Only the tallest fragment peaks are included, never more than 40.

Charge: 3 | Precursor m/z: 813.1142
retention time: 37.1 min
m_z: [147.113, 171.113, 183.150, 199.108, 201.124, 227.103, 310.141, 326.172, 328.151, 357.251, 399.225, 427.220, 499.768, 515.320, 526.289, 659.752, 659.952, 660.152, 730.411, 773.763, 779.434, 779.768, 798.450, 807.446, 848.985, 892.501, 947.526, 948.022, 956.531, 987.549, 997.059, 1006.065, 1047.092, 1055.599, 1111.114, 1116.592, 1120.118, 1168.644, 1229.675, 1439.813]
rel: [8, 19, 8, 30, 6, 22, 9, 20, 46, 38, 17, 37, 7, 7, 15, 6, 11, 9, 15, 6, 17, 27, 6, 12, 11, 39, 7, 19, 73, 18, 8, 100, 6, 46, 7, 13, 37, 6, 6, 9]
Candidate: TPEVVQSTRPIIEGSISQGTPIK (0.99)
Modified residues: none
Elemental formula: C106H181N29O36
Monoisotopic mass: 2436.3224 Da
Precursor mass error: -0.7 ppm
Explained intensity: 94%
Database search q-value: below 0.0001
Observed mass: 2436.321 Da
Peak identities: y19++ (1006.065) | y18++ (956.531) | y20++ (1055.599) | b3 (328.151) | y17++ (892.501) | y3 (357.251) | b4 (427.220) | y21++ (1120.118) | b2 (199.108) | y22+++ iso1 (779.768) | internal PE (227.103) | internal PEV (326.172) | y18-NH3++ (948.022) | a2 (171.113) | y10 (987.549) | y22+++ (779.434) | a4 (399.225) | y7 (730.411) | b5 (526.289) | y11 (1116.592) | parent-NH3+++ (807.446) | y16++ (848.985) | y14 (1439.813) | b3-H2O (310.141) | y19-H2O++ (997.059) | y1 (147.113) | y5 (515.320) | y18-H2O++ (947.526) | b9++ (499.768) | y21-H2O++ (1111.114) | y12 (1229.675) | y20-NH3++ (1047.092) | internal SI (201.124) | y22++ (1168.644)

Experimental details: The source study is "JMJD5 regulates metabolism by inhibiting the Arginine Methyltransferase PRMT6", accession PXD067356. The study's record names Homo sapiens and Mus musculus. Recorded for this sample: genotype: JMJD5 catalytically dead mutant. For digestion, trypsin was used. Instrument = Orbitrap Fusion Lumos; fragmentation = HCD.